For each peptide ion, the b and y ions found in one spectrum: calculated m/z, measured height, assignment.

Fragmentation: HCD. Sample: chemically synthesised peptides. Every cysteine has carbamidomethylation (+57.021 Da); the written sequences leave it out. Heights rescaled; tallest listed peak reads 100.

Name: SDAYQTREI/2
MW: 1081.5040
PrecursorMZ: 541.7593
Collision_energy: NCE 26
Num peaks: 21
132.1019 5 y1
203.0663 48 b2
261.1445 2 y2
274.1034 60 b3
323.6796 3 y5(2+)
405.2112 9 y6(2+)
411.6907 2 b7(2+)
417.2456 13 y3
437.1667 12 b4
440.7298 8 y7(2+)
476.2120 6 b8(2+)
498.2433 1 y8(2+)
518.2933 58 y4
565.2253 5 b5
646.3519 100 y5
666.2729 2 b6
809.4152 63 y6
822.3741 10 b7
880.4523 46 y7
951.4166 10 b8
995.4792 3 y8

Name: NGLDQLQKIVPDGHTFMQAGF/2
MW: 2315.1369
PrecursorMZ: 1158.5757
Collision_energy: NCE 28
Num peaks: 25
172.0717 8 b2
285.1557 14 b3
400.1827 20 b4
422.2034 6 y4
528.2413 9 b5
553.2439 14 y5
641.3253 22 b6
758.3994 41 b14(2+)
769.3839 22 b7
808.9232 16 b15(2+)
882.4574 12 b16(2+)
897.4789 15 b8
947.9777 19 b17(2+)
958.9880 9 y17(2+)
995.4404 27 y9
1010.5629 49 b9
1012.0069 27 b18(2+)
1047.5255 19 b19(2+)
1076.0363 11 b20(2+)
1109.6313 80 b10
1207.5200 100 y11
1306.5885 31 y12
1321.7111 9 b12
1419.6726 14 y13
1547.7675 14 y14

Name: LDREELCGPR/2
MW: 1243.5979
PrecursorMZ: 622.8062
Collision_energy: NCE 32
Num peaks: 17
175.1190 11 y1
229.1183 3 b2
272.1717 4 y2
329.1932 8 y3
385.2194 7 b3
489.2238 7 y4
508.7507 100 y8(2+)
514.2620 4 b4
566.2642 5 y9(2+)
602.3079 20 y5
643.3046 12 b5
731.3505 13 y6
756.3887 7 b6
860.3931 21 y7
916.4193 9 b7
973.4407 11 b8
1070.4935 3 b9

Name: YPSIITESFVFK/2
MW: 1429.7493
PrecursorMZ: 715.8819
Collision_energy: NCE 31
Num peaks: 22
147.1128 20 y1
261.1234 34 b2
294.1812 45 y2
348.1554 33 b3
393.2496 17 y3
461.2395 13 b4
485.7658 2 y8(2+)
540.3181 10 y4
574.3235 6 b5
627.3501 25 y5
634.3503 53 y11(2+)
675.3712 1 b6
756.3926 22 y6
804.4138 3 b7
857.4404 93 y7
891.4458 3 b8
970.5244 100 y8
1038.5143 3 b9
1083.6085 34 y9
1137.5826 2 b10
1170.6405 80 y10
1267.6932 12 y11

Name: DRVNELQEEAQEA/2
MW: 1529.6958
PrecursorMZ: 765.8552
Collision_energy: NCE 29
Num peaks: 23
219.0975 16 y2
272.1353 9 b2
347.1561 24 y3
364.1903 8 b6(2+)
371.2037 9 b3
418.1932 8 y4
428.2196 16 b7(2+)
485.2467 15 b4
492.7409 39 b8(2+)
547.2358 3 y5
557.2622 37 b9(2+)
592.7808 17 b10(2+)
614.2892 50 b5
656.8101 5 b11(2+)
676.2784 4 y6
721.3313 35 b12(2+)
727.3734 74 b6
804.3370 3 y7
855.4319 100 b7
984.4745 70 b8
1113.5171 98 b9
1184.5542 77 b10
1312.6128 48 b11

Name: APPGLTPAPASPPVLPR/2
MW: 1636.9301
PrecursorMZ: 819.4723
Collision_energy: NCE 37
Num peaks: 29
169.0972 31 b2
175.1190 2 y1
266.1499 4 b3
272.1717 8 y2
323.1714 9 b4
385.2558 3 y3
436.2554 10 b5
467.2794 5 y9(2+)
484.3242 1 y4
502.7980 1 y10(2+)
537.3031 9 b6
551.3244 1 y11(2+)
581.3770 4 y5
601.8482 1 y12(2+)
634.3559 3 b7
678.4297 19 y6
705.3930 2 b8
735.4274 2 y15(2+)
765.4617 6 y7
783.9537 17 y16(2+)
836.4988 3 y8
933.5516 29 y9
960.5149 1 b11
1004.5887 7 y10
1101.6415 100 y11
1202.6892 19 y12
1315.7732 4 y13
1372.7947 7 y14
1469.8475 35 y15

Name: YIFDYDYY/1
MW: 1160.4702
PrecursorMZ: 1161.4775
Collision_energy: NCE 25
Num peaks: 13
182.0812 1 y1
277.1547 81 b2
345.1445 28 y2
424.2231 23 b3
460.1714 7 y3
539.2500 94 b4
623.2347 10 y4
702.3134 35 b5
738.2617 4 y5
817.3403 100 b6
885.3301 20 y6
980.4036 41 b7
998.4142 2 y7

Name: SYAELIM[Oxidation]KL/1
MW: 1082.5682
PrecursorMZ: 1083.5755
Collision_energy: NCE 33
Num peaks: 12
251.1026 31 b2
260.1969 28 y2
322.1397 41 b3
407.2323 47 y3
451.1823 100 b4
520.3163 19 y4
564.2664 83 b5
633.4004 8 y5
677.3505 21 b6
762.4430 4 y6
824.3859 4 b7
833.4801 4 y7

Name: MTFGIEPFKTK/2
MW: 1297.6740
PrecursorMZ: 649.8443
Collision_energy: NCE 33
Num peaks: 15
147.1128 17 y1
233.0954 34 b2
248.1605 15 y2
376.2554 15 y3
437.1853 15 b4
460.2660 8 y8(2+)
523.3239 6 y4
533.8002 18 y9(2+)
584.3240 7 y10(2+)
620.3766 100 y5
749.4192 31 y6
862.5033 19 y7
919.5247 90 y8
1066.5931 68 y9
1167.6409 19 y10

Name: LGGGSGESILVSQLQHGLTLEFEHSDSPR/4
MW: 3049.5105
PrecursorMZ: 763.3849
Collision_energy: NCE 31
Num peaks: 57
171.1128 69 b2
175.1190 7 y1
228.1343 31 b3
272.1717 9 y2
285.1557 17 b4
349.6645 33 y6(2+)
359.2037 54 y3
372.1878 14 b5
414.1858 7 y7(2+)
429.2092 6 b6
474.2307 12 y4
487.7200 18 y8(2+)
542.2620 18 y14(3+)
552.2413 11 y9(2+)
558.2518 17 b7
561.2627 38 y5
608.7833 7 y10(2+)
622.6429 6 y16(3+)
645.2839 16 b8
659.3071 14 y11(2+)
665.3290 9 y17(3+)
694.3397 65 y18(3+)
698.3217 35 y6
715.8492 4 y12(2+)
727.3625 59 y19(3+)
744.3599 30 y13(2+)
758.3679 18 b9
765.0573 100 y20(3+)
782.4099 7 b16(2+)
802.7519 25 y21(3+)
810.9207 2 b17(2+)
812.8893 44 y14(2+)
827.3642 14 y7
831.7626 67 y22(3+)
867.4626 3 b18(2+)
871.4520 8 b10
874.7768 17 y23(3+)
876.9186 19 y15(2+)
893.7839 43 y24(3+)
922.7946 14 y25(3+)
933.4607 19 y16(2+)
941.8018 10 y26(3+)
960.8090 26 y27(3+)
970.5204 6 b11
979.8161 42 y28(3+)
997.4899 13 y17(2+)
1041.0060 75 y18(2+)
1090.5402 58 y19(2+)
1103.4752 10 y9
1147.0822 56 y20(2+)
1203.6243 12 y21(2+)
1216.5593 6 y10
1247.1403 17 y22(2+)
1317.6069 7 y11
1340.1722 4 y24(2+)
1383.6884 3 y25(2+)
1487.7125 5 y13

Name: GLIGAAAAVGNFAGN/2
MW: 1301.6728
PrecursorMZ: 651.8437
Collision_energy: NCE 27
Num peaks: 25
133.0608 100 y1
171.1128 14 b2
190.0822 100 y2
261.1194 42 y3
284.1969 16 b3
341.2183 9 b4
408.1878 27 y4
412.2554 25 b5
483.2926 30 b6
522.2307 7 y5
554.3297 42 b7
579.2521 56 y6
625.3668 51 b8
678.3206 51 y7
724.4352 39 b9
749.3577 33 y8
781.4567 11 b10
820.3948 14 y9
891.4319 13 y10
895.4996 22 b11
962.4690 7 y11
1019.4905 14 y12
1042.5680 28 b12
1113.6051 16 b13
1170.6266 7 b14